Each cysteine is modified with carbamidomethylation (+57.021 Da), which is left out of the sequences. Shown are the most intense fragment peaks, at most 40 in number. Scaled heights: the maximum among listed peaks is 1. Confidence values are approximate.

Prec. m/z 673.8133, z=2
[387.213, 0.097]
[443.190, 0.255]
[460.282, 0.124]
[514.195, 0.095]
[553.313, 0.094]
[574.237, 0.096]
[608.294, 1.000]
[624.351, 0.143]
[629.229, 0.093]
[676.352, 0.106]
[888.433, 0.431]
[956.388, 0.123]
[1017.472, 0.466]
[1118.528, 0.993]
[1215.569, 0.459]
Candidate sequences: {"MPTEDPTDEALK": 0.99}
Modifications: none | Elemental formula: C56H91N13O23S | Calculated mass: 1345.6071 Da | Precursor error: +3.6 ppm | Matched intensity: 80% | Measured neutral mass: 1345.612 Da
Fragment annotation:
[387.213, 0.097] y7++
[443.190, 0.255] ?
[460.282, 0.124] y4
[514.195, 0.095] ?
[553.313, 0.094] ?
[574.237, 0.096] ?
[608.294, 1.000] y11++
[624.351, 0.143] ?
[629.229, 0.093] ?
[676.352, 0.106] y6
[888.433, 0.431] y8
[956.388, 0.123] ?
[1017.472, 0.466] y9
[1118.528, 0.993] y10
[1215.569, 0.459] y11

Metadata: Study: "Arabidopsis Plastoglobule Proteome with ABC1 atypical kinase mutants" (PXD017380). The sample originates from Arabidopsis thaliana. Sample details: strain: Col-0; time: 2.5 weeks growth; medium: soil, 16 hour photoperiod. Digestion was done with trypsin. Acquisition was done on Q Exactive.